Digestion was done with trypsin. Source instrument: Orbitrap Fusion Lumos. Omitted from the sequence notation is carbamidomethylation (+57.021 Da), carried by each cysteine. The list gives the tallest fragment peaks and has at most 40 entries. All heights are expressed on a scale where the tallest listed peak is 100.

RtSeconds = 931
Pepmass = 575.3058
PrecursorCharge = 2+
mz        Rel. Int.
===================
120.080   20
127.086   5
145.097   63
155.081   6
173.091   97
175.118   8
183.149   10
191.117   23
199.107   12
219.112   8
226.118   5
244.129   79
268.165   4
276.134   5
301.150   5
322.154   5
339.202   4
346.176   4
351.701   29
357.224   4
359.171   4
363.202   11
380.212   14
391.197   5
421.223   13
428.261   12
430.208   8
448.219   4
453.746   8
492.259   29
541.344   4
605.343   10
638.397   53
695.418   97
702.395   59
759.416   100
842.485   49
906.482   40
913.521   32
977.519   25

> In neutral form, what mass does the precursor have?
The value is 1148.597 Da, the product of (m/z − 1.00728) and 2.

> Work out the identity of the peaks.
120.080 -> imm. F, 145.097 -> a2, 155.081 -> b2-18, 173.091 -> b2, 175.118 -> y1, 191.117 -> int(AF-28), 219.112 -> int(AF), 226.118 -> b3-18, 244.129 -> b3, 268.165 -> int(GPI), 276.134 -> int(AFG), 322.154 -> y2, 339.202 -> int(GPIA), 351.701 -> y6^2+, 357.224 -> y3-64, 363.202 -> a4, 380.212 -> y7^2+, 391.197 -> b4, 421.223 -> y3, 428.261 -> y4-64, 430.208 -> b5-18, 448.219 -> b5, 453.746 -> y8^2+, 492.259 -> y4, 541.344 -> y5-64, 605.343 -> y5, 638.397 -> y6-64, 695.418 -> y7-64, 702.395 -> y6, 759.416 -> y7, 842.485 -> y8-64, 906.482 -> y8, 913.521 -> y9-64, 977.519 -> y9

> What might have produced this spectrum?
TAAFGPIAVM[Oxidation]R
P(correct): 99%

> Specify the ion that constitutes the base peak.
Ion y7 is the peak at m/z 759.416: the last 7 residues (GPIAVMR), charge 1+.

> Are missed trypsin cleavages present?
Missed sites: 0.

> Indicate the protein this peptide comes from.
Coenzyme F420 hydrogenase subunit alpha (fruA, A0A2L1CBU4), residues 51 to 61; number of other genes with the same peptide: 4.